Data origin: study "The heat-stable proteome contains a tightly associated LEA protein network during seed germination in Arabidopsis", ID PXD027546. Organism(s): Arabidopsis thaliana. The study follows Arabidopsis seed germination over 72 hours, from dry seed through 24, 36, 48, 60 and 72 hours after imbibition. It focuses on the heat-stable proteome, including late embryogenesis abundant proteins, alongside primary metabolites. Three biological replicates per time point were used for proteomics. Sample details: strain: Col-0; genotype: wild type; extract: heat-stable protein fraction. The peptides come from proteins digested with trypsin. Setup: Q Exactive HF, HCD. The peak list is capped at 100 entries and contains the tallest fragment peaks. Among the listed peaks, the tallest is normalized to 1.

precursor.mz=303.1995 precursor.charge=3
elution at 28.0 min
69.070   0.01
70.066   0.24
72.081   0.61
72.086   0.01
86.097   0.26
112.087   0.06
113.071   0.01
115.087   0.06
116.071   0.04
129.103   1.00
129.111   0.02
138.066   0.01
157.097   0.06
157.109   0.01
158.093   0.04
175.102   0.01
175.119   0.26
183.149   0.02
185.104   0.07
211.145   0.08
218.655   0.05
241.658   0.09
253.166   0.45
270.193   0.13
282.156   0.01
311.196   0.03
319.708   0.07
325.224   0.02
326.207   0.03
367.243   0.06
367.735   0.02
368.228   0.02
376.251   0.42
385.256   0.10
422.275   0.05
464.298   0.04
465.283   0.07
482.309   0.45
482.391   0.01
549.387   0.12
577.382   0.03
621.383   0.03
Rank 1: GVIRPPLR (prob. 0.99)
Modifications: none | Matched intensity: 89% | Precursor neutral mass: 906.577 Da
Peaks accounted for: immonium P = 70.066 | immonium V = 72.081 | immonium L/I = 86.097 | immonium R-NH3 = 112.087 | a2 = 129.103 | b2 = 157.097 | y1-H2O = 157.109 | y1-NH3 = 158.093 | y1 = 175.119 | internal PL-CO = 183.149 | internal PL = 211.145 | y4++ = 241.658 | b5-H2O++ = 253.166 | y2-H2O = 270.193 | y5-NH3++ = 311.196 | y5++ = 319.708 | b7++ = 367.243 | y6-NH3++ = 367.735 | y3-NH3 = 368.228 | y6++ = 376.251 | y3 = 385.256 | y4-H2O = 464.298 | y4-NH3 = 465.283 | y4 = 482.309 | y5-NH3 = 621.383